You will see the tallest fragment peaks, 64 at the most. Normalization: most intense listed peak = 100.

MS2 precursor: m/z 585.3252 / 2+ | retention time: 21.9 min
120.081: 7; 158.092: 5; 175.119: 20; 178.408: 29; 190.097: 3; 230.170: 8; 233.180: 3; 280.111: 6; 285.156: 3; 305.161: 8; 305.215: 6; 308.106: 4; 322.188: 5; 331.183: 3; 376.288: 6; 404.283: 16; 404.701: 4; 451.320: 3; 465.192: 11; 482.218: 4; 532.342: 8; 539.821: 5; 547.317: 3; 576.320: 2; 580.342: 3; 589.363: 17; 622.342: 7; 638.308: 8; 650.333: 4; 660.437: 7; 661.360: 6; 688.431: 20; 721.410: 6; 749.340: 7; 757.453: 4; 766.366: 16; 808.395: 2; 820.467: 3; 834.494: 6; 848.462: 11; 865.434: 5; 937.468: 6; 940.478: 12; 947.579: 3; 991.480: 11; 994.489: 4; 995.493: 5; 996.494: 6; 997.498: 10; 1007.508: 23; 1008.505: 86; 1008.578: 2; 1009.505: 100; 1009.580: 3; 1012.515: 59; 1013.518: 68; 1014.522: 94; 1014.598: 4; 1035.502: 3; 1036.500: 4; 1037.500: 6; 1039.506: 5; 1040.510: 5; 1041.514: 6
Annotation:
* 688.431 = b4
* 175.119 = y1
* 589.363 = b3
* 766.366 = y6
* 404.283 = b1
* 848.462 = b5
* 465.192 = y3-NH3
* 638.308 = y5
* 532.342 = b2
* 305.161 = y2-NH3
* 120.081 = imm(F)
* 660.437 = a4
* 749.340 = y6-NH3
* 376.288 = a1
* 305.215 = intact tag
* 158.092 = y1-NH3
* 322.188 = y2
* 482.218 = y3
* 285.156 = int QGV
* 820.467 = a5
* 576.320 = precursor-H2O²⁺
Putative peptide: [TMTpro]-VQGVC[Carbamidomethyl]FR
Est. probability: 0.99
Formula: C45[13C]7H85N13[15N]2O13S; Precursor error: +0.9 ppm; Intensity explained: 23%; From protein: Acylphosphatase-2 (ACYP2, P14621)

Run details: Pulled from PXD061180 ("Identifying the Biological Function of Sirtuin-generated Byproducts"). The sample under study is from Homo sapiens. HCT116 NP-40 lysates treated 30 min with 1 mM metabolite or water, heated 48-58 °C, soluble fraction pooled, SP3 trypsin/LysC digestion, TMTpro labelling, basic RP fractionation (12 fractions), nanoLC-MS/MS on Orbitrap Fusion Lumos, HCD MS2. Experimental condition: strain: HCT116; material: cell lysate; extract: soluble fraction after 48-58 °C heat gradient; multiplexed treatments: water control, O-acetyl-ADP-ribose, ADP-ribose, nicotinamide, NAD, AMP (1 mM each). Protein cleavage by trypsin. Fragment spectra were generated by HCD and measured on Orbitrap Fusion Lumos.